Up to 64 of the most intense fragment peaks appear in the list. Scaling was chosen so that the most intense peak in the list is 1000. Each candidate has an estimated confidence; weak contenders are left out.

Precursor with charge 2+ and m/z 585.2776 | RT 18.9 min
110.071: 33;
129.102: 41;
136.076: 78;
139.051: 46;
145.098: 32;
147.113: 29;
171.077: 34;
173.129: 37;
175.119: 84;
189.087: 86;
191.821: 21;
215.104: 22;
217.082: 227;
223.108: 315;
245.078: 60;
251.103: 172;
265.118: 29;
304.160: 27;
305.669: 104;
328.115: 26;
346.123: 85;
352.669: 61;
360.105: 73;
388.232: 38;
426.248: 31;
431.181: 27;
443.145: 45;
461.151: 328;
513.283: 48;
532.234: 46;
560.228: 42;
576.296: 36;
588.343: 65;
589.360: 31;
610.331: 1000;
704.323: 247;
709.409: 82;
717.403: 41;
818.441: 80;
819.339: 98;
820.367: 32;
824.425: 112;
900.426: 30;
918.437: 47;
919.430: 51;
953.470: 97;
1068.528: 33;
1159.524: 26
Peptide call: TDEDVPSGPPR
Match confidence: fair, 80%
Alternative assignments: TN[+0.9840]EDVPSGPPR [speculative, 5%]
Different peptides fit this precursor.
Neutral mass: 1168.541 Da
Assigned peaks (first sequence):
ion	m/z
y1	175.119
a2	189.087
internal DV	215.104
b2	217.082
internal DE	245.078
y6++	305.669
b3-H2O	328.115
b3	346.123
internal DED	360.105
y4	426.248
b4-H2O	443.145
b4	461.151
y5	513.283
y6	610.331
y8	824.425
y9	953.470

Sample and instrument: Sample source (organism): Homo sapiens. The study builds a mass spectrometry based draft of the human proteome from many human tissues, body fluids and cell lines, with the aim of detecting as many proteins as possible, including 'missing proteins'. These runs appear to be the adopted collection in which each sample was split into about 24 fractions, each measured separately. Proteins were subjected to digestion with trypsin. Dissociation method: HCD.